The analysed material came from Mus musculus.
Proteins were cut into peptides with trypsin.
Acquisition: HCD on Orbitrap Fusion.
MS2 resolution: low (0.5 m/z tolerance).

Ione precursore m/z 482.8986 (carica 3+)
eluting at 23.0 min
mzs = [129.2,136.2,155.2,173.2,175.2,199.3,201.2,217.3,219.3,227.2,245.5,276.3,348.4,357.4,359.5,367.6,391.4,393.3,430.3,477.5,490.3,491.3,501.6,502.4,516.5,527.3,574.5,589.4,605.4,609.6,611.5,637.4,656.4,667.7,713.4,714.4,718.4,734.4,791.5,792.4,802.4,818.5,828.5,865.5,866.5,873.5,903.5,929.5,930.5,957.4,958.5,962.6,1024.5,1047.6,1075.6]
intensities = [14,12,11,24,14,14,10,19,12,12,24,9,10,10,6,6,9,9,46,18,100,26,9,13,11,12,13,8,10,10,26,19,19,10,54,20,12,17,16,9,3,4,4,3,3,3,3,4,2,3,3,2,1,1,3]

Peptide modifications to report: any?
None to report.

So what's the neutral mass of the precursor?
1445.674 Da, found by subtracting 1.00728 from the m/z and multiplying the difference by 3.

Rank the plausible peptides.
SRADPEGPFPMSR (confident)

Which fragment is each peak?
175.2 = y1+, 393.3 = y3+, 490.3 = y4+, 637.4 = y5+, 734.4 = y6+, 367.6 = y6++, 791.5 = y7+, 430.3 = b4+, 527.3 = b5+, 656.4 = b6+, 713.4 = b7+, 357.4 = b7++, 957.4 = b9+, 903.5 = y8-NH3+, 227.2 = b2-NH3+, 348.4 = b7-H2O++, 491.3 = y4+ iso1, 714.4 = b7+ iso1

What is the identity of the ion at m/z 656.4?
Ion: b6+. m/z: 656.4. Corresponds to the first 6 residues (SRADPE), charge 1+.

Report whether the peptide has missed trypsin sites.
1 in total, after R2.

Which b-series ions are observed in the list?
b4, b5, b6, b7 and b9.